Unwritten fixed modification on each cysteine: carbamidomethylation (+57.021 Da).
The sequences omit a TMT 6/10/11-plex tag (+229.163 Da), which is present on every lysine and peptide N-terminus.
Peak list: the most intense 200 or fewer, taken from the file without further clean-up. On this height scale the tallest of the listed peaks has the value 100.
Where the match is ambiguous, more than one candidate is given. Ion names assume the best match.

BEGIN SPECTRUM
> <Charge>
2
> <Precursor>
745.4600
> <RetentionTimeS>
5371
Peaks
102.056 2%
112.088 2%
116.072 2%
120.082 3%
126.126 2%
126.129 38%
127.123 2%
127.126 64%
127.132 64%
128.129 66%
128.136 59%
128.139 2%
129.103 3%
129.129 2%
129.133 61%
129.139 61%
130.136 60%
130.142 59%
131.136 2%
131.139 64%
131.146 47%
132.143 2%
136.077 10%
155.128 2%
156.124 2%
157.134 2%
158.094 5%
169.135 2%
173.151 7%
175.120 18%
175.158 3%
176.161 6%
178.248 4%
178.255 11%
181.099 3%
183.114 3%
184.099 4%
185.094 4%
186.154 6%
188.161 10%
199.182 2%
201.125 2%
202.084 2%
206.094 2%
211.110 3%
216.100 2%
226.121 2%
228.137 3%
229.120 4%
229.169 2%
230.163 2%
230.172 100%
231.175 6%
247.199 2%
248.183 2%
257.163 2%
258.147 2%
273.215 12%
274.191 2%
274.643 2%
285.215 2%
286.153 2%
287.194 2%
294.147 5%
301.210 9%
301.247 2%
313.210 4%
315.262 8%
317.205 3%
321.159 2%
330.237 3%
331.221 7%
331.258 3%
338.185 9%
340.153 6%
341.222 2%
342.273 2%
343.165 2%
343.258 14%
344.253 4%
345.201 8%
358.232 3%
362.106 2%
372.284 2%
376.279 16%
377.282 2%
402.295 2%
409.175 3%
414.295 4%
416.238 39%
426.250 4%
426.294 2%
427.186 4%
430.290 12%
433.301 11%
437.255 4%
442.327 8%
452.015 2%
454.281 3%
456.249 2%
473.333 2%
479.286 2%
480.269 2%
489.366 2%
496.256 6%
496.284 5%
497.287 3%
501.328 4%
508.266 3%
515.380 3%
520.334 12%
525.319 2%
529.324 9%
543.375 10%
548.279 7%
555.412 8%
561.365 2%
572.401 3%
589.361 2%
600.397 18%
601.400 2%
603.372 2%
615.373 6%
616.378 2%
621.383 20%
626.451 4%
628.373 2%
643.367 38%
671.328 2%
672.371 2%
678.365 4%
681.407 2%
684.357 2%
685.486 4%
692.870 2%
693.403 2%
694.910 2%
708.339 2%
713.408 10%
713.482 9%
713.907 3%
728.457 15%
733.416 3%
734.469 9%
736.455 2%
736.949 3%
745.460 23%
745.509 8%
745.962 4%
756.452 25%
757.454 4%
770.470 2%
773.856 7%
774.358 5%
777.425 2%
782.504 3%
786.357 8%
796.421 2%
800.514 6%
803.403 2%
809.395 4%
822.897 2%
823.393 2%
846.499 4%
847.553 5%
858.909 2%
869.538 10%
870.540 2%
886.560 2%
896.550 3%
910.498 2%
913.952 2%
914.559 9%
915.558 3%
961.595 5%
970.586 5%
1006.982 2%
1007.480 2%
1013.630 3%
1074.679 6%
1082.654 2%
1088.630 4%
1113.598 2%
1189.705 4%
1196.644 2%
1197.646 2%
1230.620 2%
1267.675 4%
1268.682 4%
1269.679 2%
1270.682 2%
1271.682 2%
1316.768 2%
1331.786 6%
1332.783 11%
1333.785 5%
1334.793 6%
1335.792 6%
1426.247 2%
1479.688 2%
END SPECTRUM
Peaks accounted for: 126.13 [tag reporter]; 126.13 [tag reporter]; 127.12 [tag reporter]; 127.13 [tag reporter]; 127.13 [tag reporter]; 128.13 [tag reporter]; 128.14 [tag reporter]; 128.14 [tag reporter]; 129.13 [tag reporter]; 129.13 [tag reporter]; 129.14 [tag reporter]; 130.14 [tag reporter]; 130.14 [tag reporter]; 131.14 [tag reporter]; 131.14 [tag reporter]; 131.15 [tag reporter]; 132.14 [tag reporter 13C]; 230.17 [whole tag]; 231.18 [whole tag 13C]; 273.22 [a1+]; 301.21 [b1+]; 341.22 [int. LNL]; 343.17 [int. DLN]; 376.28 [y1+]; 377.28 [y1+ 13C]; 416.24 [b2+]; 433.30 [y2+]; 456.25 [int. DLNL]; 501.33 [a3+]; 520.33 [y3+]; 529.32 [b3+]; 603.37 [y4-H2O+]; 615.37 [a4+]; 616.38 [a4+ 13C]; 621.38 [y4+]; 643.37 [b4+]; 728.46 [a5+]; 734.47 [y5+]; 736.46 [prec-H2O++]; 736.95 [prec-NH3++]; 745.46 [prec++]; 745.96 [prec++ 13C]; 756.45 [b5+]; 757.45 [b5+ 13C]; 847.55 [y6+]; 869.54 [b6+]; 870.54 [b6+ 13C]; 961.60 [y7+]; 970.59 [b7+]; 1074.68 [y8+]; 1189.71 [y9+]
Potential peptides:
1) ADLNLITSGK - firm
Precursor mass error: +9.2 ppm | Matched intensity: 65% | Backbone bonds with an ion: 9 of 9 | Measured neutral mass: 1488.905 Da | Order not fixed by the main ion series: none

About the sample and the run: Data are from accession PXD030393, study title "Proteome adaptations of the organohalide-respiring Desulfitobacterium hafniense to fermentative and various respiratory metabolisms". Material from Desulfitobacterium hafniense DCB-2 was analysed. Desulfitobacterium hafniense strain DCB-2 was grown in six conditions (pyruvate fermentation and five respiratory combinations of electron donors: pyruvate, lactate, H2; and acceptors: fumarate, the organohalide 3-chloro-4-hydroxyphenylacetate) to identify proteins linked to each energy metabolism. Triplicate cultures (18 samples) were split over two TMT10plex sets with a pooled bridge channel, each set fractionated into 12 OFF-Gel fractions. Digestion was done with trypsin. Instrument: Orbitrap Fusion Lumos, HCD.